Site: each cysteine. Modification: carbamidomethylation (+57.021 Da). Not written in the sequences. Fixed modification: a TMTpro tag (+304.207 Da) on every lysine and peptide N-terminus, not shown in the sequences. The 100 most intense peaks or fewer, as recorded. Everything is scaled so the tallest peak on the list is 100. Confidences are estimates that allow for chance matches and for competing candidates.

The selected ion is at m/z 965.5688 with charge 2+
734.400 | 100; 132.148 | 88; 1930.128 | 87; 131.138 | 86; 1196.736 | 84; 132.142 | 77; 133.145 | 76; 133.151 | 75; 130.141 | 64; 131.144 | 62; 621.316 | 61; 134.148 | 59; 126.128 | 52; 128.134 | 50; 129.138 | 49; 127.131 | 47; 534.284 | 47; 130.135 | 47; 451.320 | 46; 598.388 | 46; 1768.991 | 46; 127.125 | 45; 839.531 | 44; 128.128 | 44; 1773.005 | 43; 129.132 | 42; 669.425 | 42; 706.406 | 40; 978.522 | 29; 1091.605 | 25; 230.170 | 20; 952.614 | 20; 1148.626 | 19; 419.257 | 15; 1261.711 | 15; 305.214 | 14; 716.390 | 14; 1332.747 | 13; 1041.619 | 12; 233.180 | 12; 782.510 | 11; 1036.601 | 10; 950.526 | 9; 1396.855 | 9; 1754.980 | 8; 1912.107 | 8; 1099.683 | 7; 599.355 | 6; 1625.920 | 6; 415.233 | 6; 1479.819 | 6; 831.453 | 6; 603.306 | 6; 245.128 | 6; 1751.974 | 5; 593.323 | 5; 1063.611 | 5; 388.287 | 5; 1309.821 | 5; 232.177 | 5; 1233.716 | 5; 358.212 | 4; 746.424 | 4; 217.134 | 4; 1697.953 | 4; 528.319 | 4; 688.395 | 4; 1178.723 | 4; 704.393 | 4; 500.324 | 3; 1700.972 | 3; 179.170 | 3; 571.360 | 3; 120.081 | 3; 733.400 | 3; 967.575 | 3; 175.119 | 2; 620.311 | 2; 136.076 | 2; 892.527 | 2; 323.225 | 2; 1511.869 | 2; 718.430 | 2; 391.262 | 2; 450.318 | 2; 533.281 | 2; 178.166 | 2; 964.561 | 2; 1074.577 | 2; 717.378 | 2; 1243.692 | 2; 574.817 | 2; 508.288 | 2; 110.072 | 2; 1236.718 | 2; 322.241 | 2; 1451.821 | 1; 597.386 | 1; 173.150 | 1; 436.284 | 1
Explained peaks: y1 +K = 451.320; y2 +F = 598.388; y3 +A = 669.425; y4 +L = 782.510; y5 +G = 839.531; y6 +L = 952.614; y7 +F = 1099.683; y8 +P = 1196.736; y9 +L = 1309.821; y10 +S = 1396.855; y11 +D = 1511.869; b1 +N = 419.257; b2 +D = 534.284; b3 +S = 621.316; b4 +L = 734.400; b5 +P = 831.453; b6 +F = 978.522; b7 +L = 1091.605; b8 +G = 1148.626; b9 +L = 1261.711; b10 +A = 1332.747; b11 +F = 1479.819; b3-H2O = 603.306; b4-H2O = 716.390; b4-NH3 = 717.378; b7-NH3 = 1074.577; b9-H2O = 1243.692; a1 = 391.262; a3 = 593.323; a4 = 706.406; a6 = 950.526; a7 = 1063.611; a9 = 1233.716; a11 = 1451.821; precursor = 1930.128; int PF-CO = 217.134; int PF = 245.128; int LPF = 358.212; int PFLG = 415.233; int PFLGL = 528.319; int PFLGLA = 599.355; Imm-F = 120.081; cleaved tag = 305.214; tag reporter = 126.128; tag reporter = 127.125; tag reporter = 127.131; tag reporter = 128.128; tag reporter = 128.134; tag reporter = 129.132; tag reporter = 129.138; tag reporter = 130.135; tag reporter = 130.141; tag reporter = 131.138; tag reporter = 131.144; tag reporter = 132.142; tag reporter = 132.148; tag reporter = 133.145; tag reporter = 133.151; tag reporter = 134.148
Sequence: NDSLPFLGLAFK (0.99)
Mods: only the fixed ones
Molecular formula: C79[13C]14H146N16[15N]4O23
Monoisotopic mass: 1929.1221 Da
Error: +0.5 ppm
Intensity explained: 88%
Backbone bonds with an ion: 11 of 11
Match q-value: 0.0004
Protein: Elongation factor G, mitochondrial (GFM1, A0A9F2W9A9)
Protein's organism: Python bivittatus
Precursor neutral mass: 1929.123 Da

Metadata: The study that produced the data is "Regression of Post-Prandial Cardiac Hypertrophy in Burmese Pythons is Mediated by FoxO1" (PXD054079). The sample material stems from Python bivittatus. Sample details: material: heart ventricle tissue; mixed: pooled feeding timepoints (TMT multiplex). Proteins were subjected to digestion with trypsin. MS instrument: Q Exactive HF-X. Multiply charged fragments may be listed at their singly charged m/z, since the data were charge-deconvoluted.